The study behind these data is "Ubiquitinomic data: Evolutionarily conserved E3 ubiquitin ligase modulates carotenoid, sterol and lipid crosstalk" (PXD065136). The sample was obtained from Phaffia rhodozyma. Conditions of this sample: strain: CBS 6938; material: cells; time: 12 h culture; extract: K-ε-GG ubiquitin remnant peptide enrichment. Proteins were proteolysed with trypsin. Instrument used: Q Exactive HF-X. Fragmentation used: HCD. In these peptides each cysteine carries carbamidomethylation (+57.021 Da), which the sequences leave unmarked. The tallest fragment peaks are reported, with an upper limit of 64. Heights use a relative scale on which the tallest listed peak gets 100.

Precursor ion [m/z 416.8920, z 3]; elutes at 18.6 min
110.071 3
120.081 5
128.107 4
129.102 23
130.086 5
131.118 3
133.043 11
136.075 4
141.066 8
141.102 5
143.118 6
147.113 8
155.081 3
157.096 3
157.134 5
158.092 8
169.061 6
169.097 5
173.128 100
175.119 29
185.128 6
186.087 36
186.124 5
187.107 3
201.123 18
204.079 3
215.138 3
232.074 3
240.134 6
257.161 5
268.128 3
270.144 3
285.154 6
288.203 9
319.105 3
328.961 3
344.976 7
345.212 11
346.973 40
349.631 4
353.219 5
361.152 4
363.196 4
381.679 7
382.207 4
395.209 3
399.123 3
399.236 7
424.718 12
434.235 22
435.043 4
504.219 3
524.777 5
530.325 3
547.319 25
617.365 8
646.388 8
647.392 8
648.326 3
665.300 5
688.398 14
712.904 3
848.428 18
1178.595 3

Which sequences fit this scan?
TVSICASGKPTK
Confidence: near certain, 99%
Could also be: none close

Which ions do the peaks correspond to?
[(129.102, "y1-18"), (130.086, "y1-17"), (133.043, "imm C(cam)"), (147.113, "y1"), (173.128, "a2"), (201.123, "b2"), (270.144, "b3-18"), (319.105, "int. CAS"), (345.212, "y3"), (361.152, "int. SIC"), (424.718, "y8^2"), (524.777, "y10^2"), (530.325, "y5"), (617.365, "y6"), (688.398, "y7"), (848.428, "y8")]

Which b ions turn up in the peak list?
b2.

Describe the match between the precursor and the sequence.
The deviation from the calculated m/z of 416.8921 is -0.2 ppm.

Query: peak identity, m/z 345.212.
At m/z 345.212: y3, corresponding to the last 3 residues (PTK), charge 1+.

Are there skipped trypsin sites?
No missed sites.